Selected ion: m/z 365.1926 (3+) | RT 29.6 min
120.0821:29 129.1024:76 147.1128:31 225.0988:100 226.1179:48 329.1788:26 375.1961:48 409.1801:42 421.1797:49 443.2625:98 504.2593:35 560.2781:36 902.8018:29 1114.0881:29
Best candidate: SHPSLEPQAK (90%)
Modifications: none; Formula: C47H76N14O16; Calculated monoisotopic mass: 1092.5564 Da; Explained intensity: 67%; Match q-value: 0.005; Protein's organism: Mus musculus; Order not shown by the fragments: S1-H2, P3-S4, L5-E6, P7-A9
Peak assignments:
129.1024	y1-18
147.1128	y1
225.0988	b2
226.1179	internal PQ
329.1788	y3-17
409.1801	b4
443.2625	y4
504.2593	b5-18

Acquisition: The sample is from Mus musculus. For digestion, trypsin was used. Acquired on Orbitrap Exploris 480 with HCD.